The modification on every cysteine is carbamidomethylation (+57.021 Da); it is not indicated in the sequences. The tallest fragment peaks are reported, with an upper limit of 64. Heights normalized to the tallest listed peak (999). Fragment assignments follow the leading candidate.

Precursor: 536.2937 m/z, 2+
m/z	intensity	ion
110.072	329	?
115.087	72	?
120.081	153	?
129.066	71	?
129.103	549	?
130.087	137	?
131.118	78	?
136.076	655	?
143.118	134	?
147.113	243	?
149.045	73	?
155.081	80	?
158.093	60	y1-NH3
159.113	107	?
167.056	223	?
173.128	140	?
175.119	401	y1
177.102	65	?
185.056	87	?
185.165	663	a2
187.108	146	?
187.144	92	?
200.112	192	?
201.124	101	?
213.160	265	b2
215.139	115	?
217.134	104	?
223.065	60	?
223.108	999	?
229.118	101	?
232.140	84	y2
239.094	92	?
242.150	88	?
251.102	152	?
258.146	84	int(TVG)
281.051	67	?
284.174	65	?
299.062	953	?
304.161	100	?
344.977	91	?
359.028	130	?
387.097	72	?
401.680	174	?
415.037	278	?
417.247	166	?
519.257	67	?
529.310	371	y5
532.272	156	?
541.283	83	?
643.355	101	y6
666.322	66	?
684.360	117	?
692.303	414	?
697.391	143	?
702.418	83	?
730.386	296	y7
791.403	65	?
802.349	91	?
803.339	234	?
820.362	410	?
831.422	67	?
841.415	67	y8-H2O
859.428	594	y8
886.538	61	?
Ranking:
* LVESNPTVGR, 0.99
Modified residues: none | Elemental formula: C45H78N14O16 | Theoretical neutral mass: 1070.5720 Da | Mass error: +0.8 ppm | Explained intensity: 24% | Observed mass: 1070.573 Da | Residues whose order the peaks leave open: L1-V2, P6-V8

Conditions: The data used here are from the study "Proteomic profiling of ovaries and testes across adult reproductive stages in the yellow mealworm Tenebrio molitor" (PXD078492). The sample analysed here came from Tenebrio molitor. The study profiles the proteomes of adult yellow mealworm gonads to follow reproductive ageing. Ovaries and testes were taken from one eclosion cohort at 1, 20 and 50 days after eclosion: newly emerged adults, peak oviposition and post-peak. Recorded for this sample: material: ovary; time: 1 days post-eclosion. Proteins were digested with trypsin. Acquisition: HCD on Q Exactive HF.